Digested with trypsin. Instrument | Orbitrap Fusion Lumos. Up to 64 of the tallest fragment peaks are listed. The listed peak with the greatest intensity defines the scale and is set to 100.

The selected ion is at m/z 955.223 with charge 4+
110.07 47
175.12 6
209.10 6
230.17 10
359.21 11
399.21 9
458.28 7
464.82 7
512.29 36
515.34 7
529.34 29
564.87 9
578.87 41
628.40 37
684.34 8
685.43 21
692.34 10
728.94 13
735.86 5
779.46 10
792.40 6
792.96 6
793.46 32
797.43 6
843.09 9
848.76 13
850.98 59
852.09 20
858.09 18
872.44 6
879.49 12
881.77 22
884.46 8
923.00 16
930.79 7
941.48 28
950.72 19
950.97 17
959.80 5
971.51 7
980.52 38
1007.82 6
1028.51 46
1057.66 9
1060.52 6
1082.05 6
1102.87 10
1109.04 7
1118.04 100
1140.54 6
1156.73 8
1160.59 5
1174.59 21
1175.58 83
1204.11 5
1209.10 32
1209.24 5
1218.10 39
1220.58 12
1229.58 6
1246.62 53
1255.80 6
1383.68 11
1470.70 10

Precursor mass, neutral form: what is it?
With 1.00728 as the proton mass, (m/z − 1.00728) × 4 = 3816.863 Da.

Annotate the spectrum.
175.12 [y1 +R], 399.21 [y3 +HS], 512.29 [y4 +L], 684.34 [y6 +GD], 797.43 [y7 +L], 884.46 [y8 +S], 941.48 [y9 +G], 1028.51 [y10 +S], 1175.58 [y11 +F], 1246.62 [y12 +A], 1383.68 [y13 +H], 692.34 [y13++], 1470.70 [y14 +S], 735.86 [y14++], 792.40 [y15++ +L], 359.21 [b1 +(+229.16)-E], 458.28 [b2 +V], 464.82 [b4++ +IK(+229.16)], 1057.66 [b5 +E], 529.34 [b5++], 1156.73 [b6 +V], 578.87 [b6++], 1255.80 [b7 +V], 628.40 [b7++], 685.43 [b8++ +N], 728.94 [b9++ +S], 793.46 [b10++ +E], 850.98 [b11++ +D], 879.49 [b12++ +G], 923.00 [b13++ +S], 980.52 [b14++ +D], 1060.52 [b15++ +C(+57.02)], 1118.04 [b16++ +D], 1174.59 [b17++ +L], 1218.10 [b18++ +S], 858.09 [b19+++ +H], 881.77 [b20+++ +A], 930.79 [b21+++ +F], 959.80 [b22+++ +S], 1007.82 [b24+++ +GS], 1102.87 [b27+++ +LGD], 971.51 [b14-H2O++], 1109.04 [b16-H2O++], 1209.10 [b18-H2O++], 950.72 [parent-H2O++++], 950.97 [parent-NH3++++], 209.10 [int. HA], 110.07 [imm H], 230.17 [whole tag]

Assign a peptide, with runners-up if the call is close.
(+229.16)-EVIK(+229.16)EVVNSEDGSDC(+57.02)DLSHAFSGSLGDLHSR (very strong, 99%)

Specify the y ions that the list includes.
y1, y3, y4, y6, y7, y8, y9, y10, y11, y12, y13, y14 and y15.

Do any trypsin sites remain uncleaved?
Yes; the enzyme missed 1, after K4.

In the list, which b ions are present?
b1, b2, b4, b5, b6, b7, b8, b9, b10, b11, b12, b13, b14, b15, b16, b17, b18, b19, b20, b21, b22, b24 and b27.